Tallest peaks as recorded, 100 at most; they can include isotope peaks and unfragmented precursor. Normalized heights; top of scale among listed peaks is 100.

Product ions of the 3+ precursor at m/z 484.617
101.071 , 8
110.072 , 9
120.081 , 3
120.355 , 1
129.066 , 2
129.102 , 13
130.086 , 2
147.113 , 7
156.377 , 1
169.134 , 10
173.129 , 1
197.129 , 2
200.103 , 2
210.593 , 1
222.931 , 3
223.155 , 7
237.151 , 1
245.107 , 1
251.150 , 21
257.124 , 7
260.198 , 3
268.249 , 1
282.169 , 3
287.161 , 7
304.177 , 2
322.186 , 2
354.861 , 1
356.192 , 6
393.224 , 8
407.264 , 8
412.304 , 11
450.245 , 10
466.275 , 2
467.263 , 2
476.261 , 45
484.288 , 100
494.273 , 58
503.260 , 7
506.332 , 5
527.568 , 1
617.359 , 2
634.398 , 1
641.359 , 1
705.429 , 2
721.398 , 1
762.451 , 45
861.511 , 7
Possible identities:
#1 HLAATPVGAQVFLK (confidence 0.99)
Modifications: none; Theoretical neutral mass: 1450.8296 Da; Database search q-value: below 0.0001; From protein: Putative thioesterase superfamily protein (NVIE_024250, A0A060HNE4); Residues the ladder does not order: H1-L2
Fragment assignments: 101.071: imm(Q) | 110.072: imm(H) | 120.081: imm(F) | 129.066: internal GA | 129.102: y1-18 | 130.086: y1-17 | 147.113: y1 | 169.134: internal PV-28 | 197.129: internal PV | 200.103: internal AQ | 223.155: a2 | 251.150: b2 | 257.124: internal GAQ | 260.198: y2 | 287.161: b6-18(2+) | 304.177: b3-18 | 322.186: b3 | 356.192: internal VGAQ | 393.224: b4 | 407.264: y3 | 466.275: a5 | 476.261: b5-18 | 494.273: b5 | 506.332: y4 | 617.359: y5-17 | 634.398: y5 | 705.429: y6 | 762.451: y7 | 861.511: y8

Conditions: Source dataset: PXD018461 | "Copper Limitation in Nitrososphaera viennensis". The sample was prepared from Nitrososphaera viennensis EN76. Conditions of this sample: strain: EN76; material: cells; treatment: copper limitation (TETA chelator); time: 13 days; extract: TRIzol protein extract. Cleavage enzyme: trypsin. The instrument used was Q Exactive Plus. These are deconvoluted peaks, so an ion of higher charge, the precursor included, can appear at its 1+ m/z.